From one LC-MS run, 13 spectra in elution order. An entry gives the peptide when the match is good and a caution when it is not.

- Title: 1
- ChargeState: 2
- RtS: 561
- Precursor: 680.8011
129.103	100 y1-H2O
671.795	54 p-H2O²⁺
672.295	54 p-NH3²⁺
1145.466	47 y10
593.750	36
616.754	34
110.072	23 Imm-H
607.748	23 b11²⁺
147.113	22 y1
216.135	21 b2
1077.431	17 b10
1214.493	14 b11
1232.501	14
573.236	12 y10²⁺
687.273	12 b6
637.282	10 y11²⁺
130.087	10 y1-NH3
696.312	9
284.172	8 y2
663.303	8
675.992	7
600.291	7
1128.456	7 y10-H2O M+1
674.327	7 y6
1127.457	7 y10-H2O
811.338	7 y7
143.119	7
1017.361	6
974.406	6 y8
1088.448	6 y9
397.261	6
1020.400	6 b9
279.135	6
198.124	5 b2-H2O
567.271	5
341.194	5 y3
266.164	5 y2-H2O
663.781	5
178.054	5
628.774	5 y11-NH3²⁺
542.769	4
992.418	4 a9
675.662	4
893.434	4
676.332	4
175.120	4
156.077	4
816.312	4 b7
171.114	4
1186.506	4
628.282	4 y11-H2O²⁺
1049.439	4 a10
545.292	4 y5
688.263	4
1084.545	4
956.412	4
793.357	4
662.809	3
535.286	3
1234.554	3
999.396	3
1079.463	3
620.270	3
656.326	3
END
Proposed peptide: SKGNYDEGFGHK plus a sodium ion in place of a proton (+21.982 Da), site not determined, good

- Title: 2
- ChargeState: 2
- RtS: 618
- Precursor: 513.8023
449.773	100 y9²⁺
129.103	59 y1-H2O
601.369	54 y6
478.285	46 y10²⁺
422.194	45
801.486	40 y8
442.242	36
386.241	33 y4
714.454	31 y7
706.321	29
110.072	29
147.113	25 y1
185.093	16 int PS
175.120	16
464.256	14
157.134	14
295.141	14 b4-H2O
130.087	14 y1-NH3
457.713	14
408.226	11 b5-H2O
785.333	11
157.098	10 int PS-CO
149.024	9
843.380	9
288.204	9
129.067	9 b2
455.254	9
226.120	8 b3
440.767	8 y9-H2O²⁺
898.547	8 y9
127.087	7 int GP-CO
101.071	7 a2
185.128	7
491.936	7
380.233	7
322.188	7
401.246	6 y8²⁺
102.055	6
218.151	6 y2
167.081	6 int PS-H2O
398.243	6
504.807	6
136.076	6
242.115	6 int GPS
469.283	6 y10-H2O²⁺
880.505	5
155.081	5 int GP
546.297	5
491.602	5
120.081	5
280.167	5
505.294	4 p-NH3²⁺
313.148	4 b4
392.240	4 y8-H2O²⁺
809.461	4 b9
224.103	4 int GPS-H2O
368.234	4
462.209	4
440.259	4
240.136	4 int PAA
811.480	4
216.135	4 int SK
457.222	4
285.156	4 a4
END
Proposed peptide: AGPSISKPAAK, firm
Formula: C45H79N13O14; Precursor error: +3.0 ppm; Share of listed intensity explained: 62%; Taxon: Mus musculus

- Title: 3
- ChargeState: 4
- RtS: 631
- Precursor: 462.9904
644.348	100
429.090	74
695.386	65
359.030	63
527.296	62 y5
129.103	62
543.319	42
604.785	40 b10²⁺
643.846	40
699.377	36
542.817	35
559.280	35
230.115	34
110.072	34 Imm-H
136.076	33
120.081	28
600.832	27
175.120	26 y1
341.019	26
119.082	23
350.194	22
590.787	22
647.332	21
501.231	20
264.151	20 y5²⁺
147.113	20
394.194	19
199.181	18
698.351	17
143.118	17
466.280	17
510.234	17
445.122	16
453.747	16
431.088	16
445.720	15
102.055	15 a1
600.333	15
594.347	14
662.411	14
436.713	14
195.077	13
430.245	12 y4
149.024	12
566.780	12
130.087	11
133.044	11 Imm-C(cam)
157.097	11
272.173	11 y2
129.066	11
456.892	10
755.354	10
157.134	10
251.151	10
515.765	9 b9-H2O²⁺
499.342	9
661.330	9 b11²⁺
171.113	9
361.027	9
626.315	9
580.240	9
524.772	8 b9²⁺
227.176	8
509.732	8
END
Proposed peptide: ERPSHRPTSC(cam)LPASPR selected as M+1, good
Formula: C76H126N28O24S; Share of listed intensity explained: 17%

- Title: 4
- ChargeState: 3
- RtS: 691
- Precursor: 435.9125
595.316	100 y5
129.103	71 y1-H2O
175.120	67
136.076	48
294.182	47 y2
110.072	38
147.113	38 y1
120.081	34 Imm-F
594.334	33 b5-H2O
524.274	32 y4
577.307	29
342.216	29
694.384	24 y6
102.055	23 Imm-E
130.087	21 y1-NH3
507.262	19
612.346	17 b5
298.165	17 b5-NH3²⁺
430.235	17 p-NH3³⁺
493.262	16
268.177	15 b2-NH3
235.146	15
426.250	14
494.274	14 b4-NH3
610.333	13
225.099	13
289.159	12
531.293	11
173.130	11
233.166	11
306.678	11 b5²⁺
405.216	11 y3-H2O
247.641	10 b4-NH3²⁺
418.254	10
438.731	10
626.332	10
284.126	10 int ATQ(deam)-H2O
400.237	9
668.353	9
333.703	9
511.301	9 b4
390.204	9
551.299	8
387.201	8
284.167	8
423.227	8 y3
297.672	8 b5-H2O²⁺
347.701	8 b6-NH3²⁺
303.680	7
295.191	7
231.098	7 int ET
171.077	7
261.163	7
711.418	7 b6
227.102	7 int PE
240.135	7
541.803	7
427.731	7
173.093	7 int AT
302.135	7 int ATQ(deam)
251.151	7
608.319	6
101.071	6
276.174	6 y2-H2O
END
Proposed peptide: KRPETVATQ(deam)FK, firm
Formula: C58H96N16O18; Precursor error: +5.2 ppm; Share of listed intensity explained: 55%; Taxon: Mus musculus

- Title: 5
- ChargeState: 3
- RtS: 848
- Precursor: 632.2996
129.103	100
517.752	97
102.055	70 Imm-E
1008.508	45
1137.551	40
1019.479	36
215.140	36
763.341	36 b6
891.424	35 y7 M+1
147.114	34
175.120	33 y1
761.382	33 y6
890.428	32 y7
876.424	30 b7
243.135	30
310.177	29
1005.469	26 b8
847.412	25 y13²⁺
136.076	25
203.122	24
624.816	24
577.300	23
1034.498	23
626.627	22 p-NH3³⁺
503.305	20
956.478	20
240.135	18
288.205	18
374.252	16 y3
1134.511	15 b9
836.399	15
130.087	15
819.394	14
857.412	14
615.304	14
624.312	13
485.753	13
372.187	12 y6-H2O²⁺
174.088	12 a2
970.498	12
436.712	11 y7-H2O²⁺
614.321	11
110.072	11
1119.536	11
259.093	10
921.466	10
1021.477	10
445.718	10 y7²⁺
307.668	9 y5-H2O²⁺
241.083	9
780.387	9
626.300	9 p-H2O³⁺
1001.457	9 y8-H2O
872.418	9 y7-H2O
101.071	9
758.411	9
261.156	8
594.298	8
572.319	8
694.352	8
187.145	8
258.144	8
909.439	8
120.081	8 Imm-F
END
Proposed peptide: NSFREQ(deam)LEEEEEAKR, fair; alternatively N(deam)SFREQLEEEEEAKR, speculative
Taxon: Mus musculus

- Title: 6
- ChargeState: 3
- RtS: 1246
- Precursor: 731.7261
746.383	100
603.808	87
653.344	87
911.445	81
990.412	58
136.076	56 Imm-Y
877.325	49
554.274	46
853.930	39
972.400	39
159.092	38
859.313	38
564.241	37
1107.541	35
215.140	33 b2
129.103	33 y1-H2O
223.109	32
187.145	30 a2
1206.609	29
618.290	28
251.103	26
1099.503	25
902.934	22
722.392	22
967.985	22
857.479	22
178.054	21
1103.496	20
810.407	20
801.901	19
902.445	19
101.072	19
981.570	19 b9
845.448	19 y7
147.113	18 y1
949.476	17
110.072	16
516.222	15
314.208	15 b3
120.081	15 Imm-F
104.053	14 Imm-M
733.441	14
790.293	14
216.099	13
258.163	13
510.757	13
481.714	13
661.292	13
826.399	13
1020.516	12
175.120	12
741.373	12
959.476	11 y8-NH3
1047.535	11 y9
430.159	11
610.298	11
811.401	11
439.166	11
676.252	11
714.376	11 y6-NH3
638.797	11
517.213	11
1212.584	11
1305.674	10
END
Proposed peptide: TLVVKPEDVYAMNPPKFDK selected as M+2, tentative

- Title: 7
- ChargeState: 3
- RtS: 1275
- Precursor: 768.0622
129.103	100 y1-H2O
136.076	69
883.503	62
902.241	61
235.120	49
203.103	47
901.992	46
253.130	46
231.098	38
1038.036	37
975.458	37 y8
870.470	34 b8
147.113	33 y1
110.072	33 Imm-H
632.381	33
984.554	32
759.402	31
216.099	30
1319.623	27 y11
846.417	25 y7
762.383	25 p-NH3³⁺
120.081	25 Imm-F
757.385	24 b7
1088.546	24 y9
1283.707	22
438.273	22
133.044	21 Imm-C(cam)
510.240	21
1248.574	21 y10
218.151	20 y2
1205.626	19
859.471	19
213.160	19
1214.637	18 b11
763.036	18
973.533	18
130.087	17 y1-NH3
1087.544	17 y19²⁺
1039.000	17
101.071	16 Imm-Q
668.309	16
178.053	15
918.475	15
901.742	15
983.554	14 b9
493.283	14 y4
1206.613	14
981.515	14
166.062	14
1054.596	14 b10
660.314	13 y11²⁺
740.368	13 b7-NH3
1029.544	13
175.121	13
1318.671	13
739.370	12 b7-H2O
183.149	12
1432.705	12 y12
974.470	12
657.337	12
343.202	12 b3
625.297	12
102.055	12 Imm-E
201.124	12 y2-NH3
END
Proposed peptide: KVDGQQTIIAC(cam)IESHQ(deam)FQAK, good; alternatively KVDGQQTIIAC(cam)IESHQFQ(deam)AK, speculative
Formula: C99H160N28O33S; Precursor error: +9.7 ppm; Share of listed intensity explained: 41%; Taxon: Mus musculus

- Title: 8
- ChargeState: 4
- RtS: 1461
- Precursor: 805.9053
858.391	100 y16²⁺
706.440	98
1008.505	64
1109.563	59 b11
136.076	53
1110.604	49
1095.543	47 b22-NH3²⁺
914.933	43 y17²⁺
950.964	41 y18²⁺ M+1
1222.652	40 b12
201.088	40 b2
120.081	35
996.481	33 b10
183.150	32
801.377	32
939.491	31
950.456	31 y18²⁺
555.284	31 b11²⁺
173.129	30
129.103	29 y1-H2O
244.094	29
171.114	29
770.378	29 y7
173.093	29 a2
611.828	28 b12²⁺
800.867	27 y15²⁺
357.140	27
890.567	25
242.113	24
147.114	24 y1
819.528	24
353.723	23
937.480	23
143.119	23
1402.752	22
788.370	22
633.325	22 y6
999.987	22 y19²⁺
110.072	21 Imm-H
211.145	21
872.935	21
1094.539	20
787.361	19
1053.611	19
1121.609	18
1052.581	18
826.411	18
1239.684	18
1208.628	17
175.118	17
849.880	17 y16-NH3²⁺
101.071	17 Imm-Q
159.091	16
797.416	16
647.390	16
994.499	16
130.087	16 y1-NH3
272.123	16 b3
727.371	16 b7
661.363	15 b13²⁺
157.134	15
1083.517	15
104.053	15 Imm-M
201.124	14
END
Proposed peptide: AEAADLRPGDIIVAIN(deam)GQSAENMLHAEAQSK, fair; alternatively AEAADLRPGDIIVAINGQSAEN(deam)MLHAEAQSK, speculative; alternatively AEAADLRPGDIIVAINGQ(deam)SAENMLHAEAQSK, speculative

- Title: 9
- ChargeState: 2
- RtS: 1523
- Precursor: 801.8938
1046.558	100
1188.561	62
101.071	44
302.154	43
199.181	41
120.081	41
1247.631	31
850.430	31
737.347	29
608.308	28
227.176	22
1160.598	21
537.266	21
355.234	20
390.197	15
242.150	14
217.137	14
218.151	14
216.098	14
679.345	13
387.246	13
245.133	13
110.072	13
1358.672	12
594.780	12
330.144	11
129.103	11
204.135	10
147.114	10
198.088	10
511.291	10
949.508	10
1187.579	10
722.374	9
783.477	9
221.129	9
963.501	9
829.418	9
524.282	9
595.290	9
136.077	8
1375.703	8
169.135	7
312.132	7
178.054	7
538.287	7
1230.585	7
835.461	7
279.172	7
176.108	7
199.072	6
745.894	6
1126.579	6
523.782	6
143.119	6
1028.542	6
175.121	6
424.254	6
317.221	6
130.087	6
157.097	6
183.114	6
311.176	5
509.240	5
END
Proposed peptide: none found

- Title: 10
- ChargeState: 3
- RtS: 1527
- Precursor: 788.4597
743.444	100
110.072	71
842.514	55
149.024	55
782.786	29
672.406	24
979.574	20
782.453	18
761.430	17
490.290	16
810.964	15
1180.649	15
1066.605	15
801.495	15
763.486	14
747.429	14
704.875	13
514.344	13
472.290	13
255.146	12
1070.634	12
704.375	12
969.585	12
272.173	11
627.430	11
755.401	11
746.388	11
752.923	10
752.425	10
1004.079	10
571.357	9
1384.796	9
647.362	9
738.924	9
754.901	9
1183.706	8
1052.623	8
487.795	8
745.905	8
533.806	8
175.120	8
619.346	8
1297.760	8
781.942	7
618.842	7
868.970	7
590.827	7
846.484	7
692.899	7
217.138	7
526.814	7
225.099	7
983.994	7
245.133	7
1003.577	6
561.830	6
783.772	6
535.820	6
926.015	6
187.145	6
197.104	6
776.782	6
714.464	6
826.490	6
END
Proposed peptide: unassigned

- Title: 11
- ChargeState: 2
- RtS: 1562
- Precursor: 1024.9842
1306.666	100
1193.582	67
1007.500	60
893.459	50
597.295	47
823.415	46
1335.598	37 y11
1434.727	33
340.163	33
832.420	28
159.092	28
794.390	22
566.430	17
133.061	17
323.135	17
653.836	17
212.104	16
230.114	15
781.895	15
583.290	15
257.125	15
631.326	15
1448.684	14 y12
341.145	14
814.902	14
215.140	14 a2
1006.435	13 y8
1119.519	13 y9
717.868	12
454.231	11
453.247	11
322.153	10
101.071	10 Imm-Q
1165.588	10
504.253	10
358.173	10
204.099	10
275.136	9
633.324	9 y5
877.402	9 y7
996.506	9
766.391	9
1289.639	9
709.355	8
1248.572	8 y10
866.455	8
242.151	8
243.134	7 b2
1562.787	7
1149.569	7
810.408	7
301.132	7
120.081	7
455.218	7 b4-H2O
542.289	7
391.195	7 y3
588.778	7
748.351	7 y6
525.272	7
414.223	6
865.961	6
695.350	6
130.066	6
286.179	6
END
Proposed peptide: ELETQISELQ(deam)EDLESER, good
Formula: C84H137N21O38; Precursor error: +5.1 ppm; Share of listed intensity explained: 14%; Taxon: Mus musculus

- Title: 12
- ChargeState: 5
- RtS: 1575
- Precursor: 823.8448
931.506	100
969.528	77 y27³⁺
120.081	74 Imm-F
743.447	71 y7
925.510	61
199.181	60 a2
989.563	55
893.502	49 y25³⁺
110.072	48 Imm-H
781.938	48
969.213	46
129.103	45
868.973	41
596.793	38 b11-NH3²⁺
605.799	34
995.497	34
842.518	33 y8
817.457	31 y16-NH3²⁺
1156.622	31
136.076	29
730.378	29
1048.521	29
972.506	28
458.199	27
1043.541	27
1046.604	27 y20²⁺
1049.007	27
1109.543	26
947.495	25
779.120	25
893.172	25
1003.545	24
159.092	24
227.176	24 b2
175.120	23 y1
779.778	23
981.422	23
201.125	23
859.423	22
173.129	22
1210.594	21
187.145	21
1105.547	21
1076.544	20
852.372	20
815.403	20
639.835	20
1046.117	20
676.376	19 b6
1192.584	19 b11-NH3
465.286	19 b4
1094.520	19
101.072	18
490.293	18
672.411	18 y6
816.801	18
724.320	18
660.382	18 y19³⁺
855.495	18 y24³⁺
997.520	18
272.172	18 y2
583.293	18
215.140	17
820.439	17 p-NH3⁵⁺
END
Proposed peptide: IITHPNFNGNTLDNDIMLIKLSSPAT(-h2o)LNSRVATVSLPR, speculative; alternatively IITHPNFNGNTLDNDIMLIKLSSPATLNS(-h2o)RVATVSLPR, speculative; alternatively IITHPNFNGNTLDNDIMLIKLS(-h2o)SPATLNSRVATVSLPR, speculative; alternatively IITHPNFNGNTLDNDIMLIKLSS(-h2o)PATLNSRVATVSLPR, speculative

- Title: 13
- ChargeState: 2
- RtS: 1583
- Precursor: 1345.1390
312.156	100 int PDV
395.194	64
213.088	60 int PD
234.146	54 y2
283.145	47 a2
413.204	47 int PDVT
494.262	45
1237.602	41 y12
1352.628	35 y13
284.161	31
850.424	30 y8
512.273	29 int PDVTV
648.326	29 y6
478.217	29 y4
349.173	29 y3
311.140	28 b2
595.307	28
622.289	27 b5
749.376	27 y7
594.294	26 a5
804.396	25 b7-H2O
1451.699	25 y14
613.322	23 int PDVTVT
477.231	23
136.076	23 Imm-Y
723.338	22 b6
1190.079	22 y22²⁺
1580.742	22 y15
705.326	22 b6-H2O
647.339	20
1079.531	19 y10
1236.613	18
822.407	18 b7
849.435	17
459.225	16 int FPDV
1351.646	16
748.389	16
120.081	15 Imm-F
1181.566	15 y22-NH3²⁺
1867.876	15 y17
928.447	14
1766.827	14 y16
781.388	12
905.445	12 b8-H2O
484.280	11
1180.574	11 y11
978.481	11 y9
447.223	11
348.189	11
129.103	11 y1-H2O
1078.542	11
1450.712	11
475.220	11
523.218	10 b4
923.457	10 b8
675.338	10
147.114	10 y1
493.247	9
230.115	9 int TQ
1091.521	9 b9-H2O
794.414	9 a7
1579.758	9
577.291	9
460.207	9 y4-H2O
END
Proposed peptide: YFPDVTVTWEVDGTTQTTGIEN(deam)SK, good
Formula: C119H177N27O44; Precursor error: +7.1 ppm; Share of listed intensity explained: 72%

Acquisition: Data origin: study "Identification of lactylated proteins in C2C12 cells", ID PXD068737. Sample: Mus musculus. Recorded for this sample: strain: C2C12; material: cells; treatment: lactate; dose: 50 mM; extract: anti-lactyl-lysine immunoprecipitation. The digest was prepared with trypsin. How were the spectra acquired? On Orbitrap Exploris 480, using HCD.